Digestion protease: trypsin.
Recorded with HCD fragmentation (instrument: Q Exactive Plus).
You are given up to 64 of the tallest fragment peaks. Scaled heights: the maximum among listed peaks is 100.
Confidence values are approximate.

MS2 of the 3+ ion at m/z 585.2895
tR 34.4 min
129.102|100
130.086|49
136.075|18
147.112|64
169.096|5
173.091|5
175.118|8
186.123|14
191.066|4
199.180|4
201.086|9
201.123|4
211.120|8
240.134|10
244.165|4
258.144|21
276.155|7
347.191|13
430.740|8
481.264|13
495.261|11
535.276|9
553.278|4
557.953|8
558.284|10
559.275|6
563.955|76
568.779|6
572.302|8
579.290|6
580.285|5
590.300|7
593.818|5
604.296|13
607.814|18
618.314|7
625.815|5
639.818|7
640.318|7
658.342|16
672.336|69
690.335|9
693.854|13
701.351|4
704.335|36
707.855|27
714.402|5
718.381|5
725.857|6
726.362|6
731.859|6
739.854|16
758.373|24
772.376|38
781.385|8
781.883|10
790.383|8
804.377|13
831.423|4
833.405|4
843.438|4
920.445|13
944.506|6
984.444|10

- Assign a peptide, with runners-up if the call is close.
  ARLARYEEM(ox)AAEAEK
Est. probability: 99%

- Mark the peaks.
  y1-H2O 129.102 | y1-NH3 130.086 | Imm-Y 136.075 | y1 147.112 | b2-NH3 211.120 | y2-H2O 258.144 | y2 276.155 | y3 347.191 | b7²⁺ 430.740 | b8²⁺ 495.261 | p-CH4SO³⁺ 563.955 | b9²⁺ 568.779 | p-H2O³⁺ 579.290 | b10²⁺ 604.296 | y6 618.314 | b11²⁺ 639.818 | b11²⁺ 13C 640.318 | b12²⁺ 704.335 | b6-NH3 714.402 | b13²⁺ 739.854 | b14²⁺ 804.377 | y14-NH3²⁺ 833.405 | b7-NH3 843.438

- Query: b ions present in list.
  b7, b8, b9, b10, b11, b12, b13 and b14.